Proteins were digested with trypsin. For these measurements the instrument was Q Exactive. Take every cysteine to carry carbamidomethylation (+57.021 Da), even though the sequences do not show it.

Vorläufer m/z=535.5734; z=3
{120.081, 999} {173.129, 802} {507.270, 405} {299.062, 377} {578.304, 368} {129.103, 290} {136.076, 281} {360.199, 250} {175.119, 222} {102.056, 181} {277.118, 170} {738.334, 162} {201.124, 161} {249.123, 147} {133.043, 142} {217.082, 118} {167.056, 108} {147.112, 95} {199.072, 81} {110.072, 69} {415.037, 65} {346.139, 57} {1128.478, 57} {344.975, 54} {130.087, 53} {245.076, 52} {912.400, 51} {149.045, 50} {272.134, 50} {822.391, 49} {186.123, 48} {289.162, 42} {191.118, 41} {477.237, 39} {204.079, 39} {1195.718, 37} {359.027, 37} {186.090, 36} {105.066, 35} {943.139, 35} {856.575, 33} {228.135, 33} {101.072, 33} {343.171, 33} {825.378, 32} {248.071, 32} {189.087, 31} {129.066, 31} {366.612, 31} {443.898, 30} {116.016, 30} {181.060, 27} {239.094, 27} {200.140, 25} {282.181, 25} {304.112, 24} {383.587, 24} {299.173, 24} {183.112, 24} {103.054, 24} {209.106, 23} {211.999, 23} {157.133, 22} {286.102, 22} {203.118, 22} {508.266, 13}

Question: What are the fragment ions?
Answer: 102.056 E immonium, 120.081 F immonium, 133.043 C(cam) immonium, 173.129 a2, 175.119 y1, 183.112 b2-H2O, 189.087 internal ES-CO, 199.072 internal ES-H2O, 201.124 b2, 217.082 internal ES, 248.071 internal SC, 249.123 internal FE-CO, 272.134 y2-NH3, 277.118 internal FE, 286.102 internal SES-H2O, 289.162 y2, 304.112 internal SES, 343.171 y3-NH3, 360.199 y3, 477.237 b4, 507.270 y4, 578.304 y5, 738.334 y6, 825.378 y7, 912.400 y8, 1128.478 y10

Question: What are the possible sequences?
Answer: SIFESESSCAFANR
Estimated confidence: 0.99